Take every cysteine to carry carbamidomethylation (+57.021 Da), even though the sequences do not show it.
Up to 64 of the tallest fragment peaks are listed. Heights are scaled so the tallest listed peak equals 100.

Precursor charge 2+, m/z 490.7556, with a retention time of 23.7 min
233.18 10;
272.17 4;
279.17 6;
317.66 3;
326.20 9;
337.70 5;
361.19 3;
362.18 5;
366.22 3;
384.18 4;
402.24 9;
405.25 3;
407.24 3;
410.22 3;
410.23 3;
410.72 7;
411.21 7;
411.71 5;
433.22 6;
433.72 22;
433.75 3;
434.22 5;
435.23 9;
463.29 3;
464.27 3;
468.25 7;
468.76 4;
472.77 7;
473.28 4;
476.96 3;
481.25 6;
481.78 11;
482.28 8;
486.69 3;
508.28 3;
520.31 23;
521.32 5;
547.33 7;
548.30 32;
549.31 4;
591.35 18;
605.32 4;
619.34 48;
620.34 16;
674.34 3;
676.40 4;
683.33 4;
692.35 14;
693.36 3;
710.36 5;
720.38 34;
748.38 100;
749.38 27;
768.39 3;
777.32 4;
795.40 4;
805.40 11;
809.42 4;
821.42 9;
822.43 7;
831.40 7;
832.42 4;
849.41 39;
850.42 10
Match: RDYIAETL (prob. 99%)
Modified residues: none; Elemental formula: C43H69N11O15; Precursor error: -0.8 ppm; Matched intensity: 63%; Bonds covered: 6 of 7; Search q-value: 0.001; Protein: Interphotoreceptor matrix proteoglycan 2 (IMPG2, Q9BZV3); Residues: 355-362; Taxon: Homo sapiens; Order not shown by the fragments: R1-D2
Ion assignments: [(233.18, "y2"), (272.17, "b2"), (362.18, "y3"), (407.24, "a3"), (433.22, "y4"), (435.23, "b3"), (481.78, "precursor-H2O^2"), (520.31, "a4"), (548.30, "b4"), (549.31, "b4 M+1"), (591.35, "a5"), (619.34, "b5"), (620.34, "b5 M+1"), (720.38, "a6"), (748.38, "b6"), (749.38, "b6 M+1"), (821.42, "a7"), (831.40, "b7-H2O"), (849.41, "b7"), (850.42, "b7 M+1")]

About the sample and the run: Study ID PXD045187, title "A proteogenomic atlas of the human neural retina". Species of origin: Homo sapiens. Experimental condition: material: neural retina; clinical group: healthy (no visual impairment). The digestion used chymotrypsin. Instrument | timsTOF Pro 2. Low-resolution MS/MS; allow 0.5 m/z on fragment masses.